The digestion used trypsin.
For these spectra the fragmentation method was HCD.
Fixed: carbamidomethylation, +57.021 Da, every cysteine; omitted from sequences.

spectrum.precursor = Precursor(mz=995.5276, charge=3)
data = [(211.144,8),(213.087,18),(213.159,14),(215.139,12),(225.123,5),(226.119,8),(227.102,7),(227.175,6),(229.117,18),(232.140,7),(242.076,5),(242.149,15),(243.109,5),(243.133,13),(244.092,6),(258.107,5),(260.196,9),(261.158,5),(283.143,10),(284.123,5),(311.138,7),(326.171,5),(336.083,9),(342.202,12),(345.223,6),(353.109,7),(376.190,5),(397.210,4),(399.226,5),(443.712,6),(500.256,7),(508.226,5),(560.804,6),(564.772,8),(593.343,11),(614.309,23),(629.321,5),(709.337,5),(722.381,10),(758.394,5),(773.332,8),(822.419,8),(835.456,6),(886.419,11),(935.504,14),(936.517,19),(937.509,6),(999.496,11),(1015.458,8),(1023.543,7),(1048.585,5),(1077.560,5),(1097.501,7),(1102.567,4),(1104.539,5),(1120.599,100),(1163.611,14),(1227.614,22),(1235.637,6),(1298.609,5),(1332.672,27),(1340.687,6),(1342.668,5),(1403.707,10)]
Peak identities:
- 232.140: y2
- 345.223: y3
- 593.343: y5
- 722.381: y6
- 835.456: y7
- 936.517: y8
- 1023.543: y9
- 1120.599: y10
- 560.804: y10^2
- 1235.637: y11
- 1332.672: y12
- 1403.707: y13
- 213.159: b2
- 342.202: b3
- 773.332: b6
- 886.419: b7
- 443.712: b7^2
- 999.496: b8
- 500.256: b8^2
- 1227.614: b10
- 614.309: b10^2
- 1340.687: b11
- 709.337: b6-CH4SO
- 822.419: b7-CH4SO
- 935.504: b8-CH4SO
- 1048.585: b9-CH4SO
- 1163.611: b10-CH4SO
- 213.087: int. PD
- 215.139: int. TL
- 225.123: int. LE-H2O
- 227.175: int. LL
- 229.117: int. LD
- 242.149: int. LQ
- 243.133: int. LE
- 261.158: int. FL
- 284.123: int. APD
- 399.226: int. PSTL
ID: VLEM(ox)M(ox)HLLLDILQAPDPSTLETFLGR
Certainty: medium
Competing matches: VLEM(ox)M(ox)HLLLDLLQAPDPSTLETFLGR (very low)
Precursor neutral mass: 2983.561 Da